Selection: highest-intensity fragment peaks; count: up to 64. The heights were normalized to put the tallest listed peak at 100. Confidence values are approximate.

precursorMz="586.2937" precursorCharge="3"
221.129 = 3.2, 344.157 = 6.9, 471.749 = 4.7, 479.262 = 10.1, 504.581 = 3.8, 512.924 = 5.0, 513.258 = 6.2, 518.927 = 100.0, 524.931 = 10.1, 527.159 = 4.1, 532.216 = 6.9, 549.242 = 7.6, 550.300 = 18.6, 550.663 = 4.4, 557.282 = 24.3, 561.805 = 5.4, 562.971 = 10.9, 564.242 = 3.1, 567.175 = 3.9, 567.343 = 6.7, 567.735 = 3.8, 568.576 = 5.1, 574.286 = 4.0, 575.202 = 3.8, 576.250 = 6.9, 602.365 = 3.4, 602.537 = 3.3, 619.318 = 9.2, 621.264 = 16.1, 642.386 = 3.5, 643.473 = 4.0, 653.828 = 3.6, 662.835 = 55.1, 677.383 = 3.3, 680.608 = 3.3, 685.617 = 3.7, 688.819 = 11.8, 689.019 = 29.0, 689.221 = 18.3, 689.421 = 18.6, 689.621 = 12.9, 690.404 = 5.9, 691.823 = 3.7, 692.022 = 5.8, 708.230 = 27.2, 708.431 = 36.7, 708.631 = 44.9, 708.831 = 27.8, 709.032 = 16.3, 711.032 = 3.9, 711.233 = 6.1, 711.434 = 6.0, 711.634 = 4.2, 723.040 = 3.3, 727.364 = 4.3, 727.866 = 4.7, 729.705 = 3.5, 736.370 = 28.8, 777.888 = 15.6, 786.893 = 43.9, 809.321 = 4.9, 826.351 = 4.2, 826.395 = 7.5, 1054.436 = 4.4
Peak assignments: 524.931 (y15^3) | 557.282 (y16^3) | 561.805 (y11^2) | 619.318 (y12^2) | 653.828 (y13-H2O^2) | 662.835 (y13^2) | 677.383 (y6) | 727.364 (y14-H2O^2) | 727.866 (y14-H2O^2 13C) | 736.370 (y14^2) | 777.888 (y15-H2O^2) | 786.893 (y15^2)
Shortlist:
* SPTFSDSTSAVKEKTAT, strong
Modifications: none | Chemical formula: C74H121N19O30 | Calculated monoisotopic mass: 1755.8527 Da | Matched intensity: 27% | Backbone bonds with an ion: 7 of 16 | Organism: Homo sapiens | Observed mass: 1755.859 Da | Residues whose order the peaks leave open: S7-V11, K12-T17

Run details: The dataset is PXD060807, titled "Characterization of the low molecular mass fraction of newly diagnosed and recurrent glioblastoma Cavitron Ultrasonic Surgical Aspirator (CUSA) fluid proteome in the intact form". Species sampled: Homo sapiens. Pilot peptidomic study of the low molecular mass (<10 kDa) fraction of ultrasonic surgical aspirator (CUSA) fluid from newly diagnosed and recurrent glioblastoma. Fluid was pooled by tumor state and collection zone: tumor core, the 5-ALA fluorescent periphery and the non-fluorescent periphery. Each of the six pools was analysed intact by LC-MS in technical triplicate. Recorded for this sample: material: CUSA fluid from tumor core; clinical group: recurrent glioblastoma; extract: <10 kDa filtrate, intact peptides (FASP); pooling: pooled across patients. Protease: none. Measured on LTQ Orbitrap Elite.